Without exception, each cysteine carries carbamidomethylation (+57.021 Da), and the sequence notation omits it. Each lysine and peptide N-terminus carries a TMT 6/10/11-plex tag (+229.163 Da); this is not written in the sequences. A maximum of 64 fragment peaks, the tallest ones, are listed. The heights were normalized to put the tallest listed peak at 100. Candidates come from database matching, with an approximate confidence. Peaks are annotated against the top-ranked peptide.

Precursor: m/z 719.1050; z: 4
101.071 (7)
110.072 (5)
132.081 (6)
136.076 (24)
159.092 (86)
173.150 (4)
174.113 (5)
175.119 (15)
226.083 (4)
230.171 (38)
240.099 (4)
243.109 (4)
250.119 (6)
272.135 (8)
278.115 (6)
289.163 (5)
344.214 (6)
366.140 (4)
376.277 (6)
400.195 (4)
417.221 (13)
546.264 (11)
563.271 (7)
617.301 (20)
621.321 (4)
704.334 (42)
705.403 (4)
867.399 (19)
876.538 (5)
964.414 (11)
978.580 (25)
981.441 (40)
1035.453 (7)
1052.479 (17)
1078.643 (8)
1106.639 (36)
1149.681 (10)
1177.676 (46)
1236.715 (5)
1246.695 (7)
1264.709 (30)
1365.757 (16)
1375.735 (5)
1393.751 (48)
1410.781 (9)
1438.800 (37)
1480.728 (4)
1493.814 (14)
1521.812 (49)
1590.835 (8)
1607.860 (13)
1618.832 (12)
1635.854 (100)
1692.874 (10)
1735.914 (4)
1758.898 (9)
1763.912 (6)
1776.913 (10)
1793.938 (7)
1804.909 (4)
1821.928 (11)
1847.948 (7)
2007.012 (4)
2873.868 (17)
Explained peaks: 175.119 -> y1 +R | 289.163 -> y2 +N | 417.221 -> y3 +Q | 546.264 -> y4 +E | 617.301 -> y5 +A | 704.334 -> y6 +S | 867.399 -> y7 +Y | 981.441 -> y8 +N | 1052.479 -> y9 +A | 344.214 -> b1 +N | 621.321 -> b3 +YN | 978.580 -> b4 +K | 1106.639 -> b5 +Q | 1177.676 -> b6 +A | 1264.709 -> b7 +S | 1393.751 -> b8 +E | 1521.812 -> b9 +Q | 1635.854 -> b10 +N | 1821.928 -> b11 +W | 2007.012 -> b13 +AN | 272.135 -> y2-17 | 400.195 -> y3-17 | 964.414 -> y8-17 | 1035.453 -> y9-17 | 1246.695 -> b7-18 | 1375.735 -> b8-18 | 1618.832 -> b10-17 | 1804.909 -> b11-17 | 1078.643 -> a5 | 1149.681 -> a6 | 1236.715 -> a7 | 1365.757 -> a8 | 1493.814 -> a9 | 1607.860 -> a10 | 1793.938 -> a11 | 243.109 -> int(QN) | 250.119 -> int(YN-28) | 278.115 -> int(YN) | 101.071 -> Q immonium | 136.076 -> Y immonium | 159.092 -> W immonium | 230.171 -> intact tag
Assignment: NYNKQASEQNWANYSAEQNR
How sure: confident
Modifications: only the fixed ones
Elemental formula: C117[13C]8H187N35[15N]2O41
Intensity explained: 83%
Protein match: Gap junction alpha-1 protein (GJA1, P17302)
Position in protein: 300-319
Species: Homo sapiens
Order not shown by the fragments: Y2-N3

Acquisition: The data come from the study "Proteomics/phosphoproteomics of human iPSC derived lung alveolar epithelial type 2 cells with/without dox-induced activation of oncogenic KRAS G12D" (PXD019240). Sample species: Homo sapiens. Experimental condition: strain: iPSC line with NKX2-1 GFP and SFTPC tdTomato reporters; material: iPSC-derived alveolar epithelial type 2 cells; genotype: doxycycline-inducible KRAS G12D in AAVS1; extract: whole proteome; tmt mix: doxycycline vs vehicle. Proteins were digested with trypsin. MS instrument: Q Exactive HF-X. Multiply charged fragments may be listed at their singly charged m/z, since the data were charge-deconvoluted.